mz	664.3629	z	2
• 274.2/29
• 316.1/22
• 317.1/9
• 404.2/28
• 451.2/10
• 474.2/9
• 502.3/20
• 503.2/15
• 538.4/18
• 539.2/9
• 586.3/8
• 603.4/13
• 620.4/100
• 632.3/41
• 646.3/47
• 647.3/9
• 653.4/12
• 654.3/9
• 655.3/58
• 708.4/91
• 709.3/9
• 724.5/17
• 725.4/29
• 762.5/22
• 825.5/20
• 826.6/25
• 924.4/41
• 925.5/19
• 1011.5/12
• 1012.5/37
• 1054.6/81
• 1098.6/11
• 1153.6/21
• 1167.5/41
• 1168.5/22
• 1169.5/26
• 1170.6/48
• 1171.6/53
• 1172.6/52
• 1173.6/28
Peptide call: [TMTpro]-VTDAAYEVR
Chance of being right: 99%
PTMs: a TMTpro tag on the N-terminus
Calculated mass: 1326.7104 Da
Error: +0.6 ppm
Explained intensity: 41%
Backbone bonds with an ion: 5 of 8
Taxon: Streptomyces formicae
Order not fixed by the main ion series: T2-D3, Y6-E7
Fragment ions: 274.2 y_2+ +VR, 708.4 y_6+, 924.4 y_8+ +TD, 404.2 b_1+ +[TMTpro]-V, 620.4 b_3+ +TD, 762.5 b_5+ +AA, 1054.6 b_7+ +YE, 1153.6 b_8+ +V, 655.3 precursor-H2O++, 709.3 y_6+ isotope

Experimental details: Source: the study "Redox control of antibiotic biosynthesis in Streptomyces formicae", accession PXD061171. Origin (species): Streptomyces formicae. Sample details: material: whole-cell biomass; medium: SFM agar; time: 5 days growth. Proteolysis: trypsin. The instrument in this experiment was Orbitrap Eclipse; ions were fragmented by CID. Fragment m/z values are accurate only to about 0.5.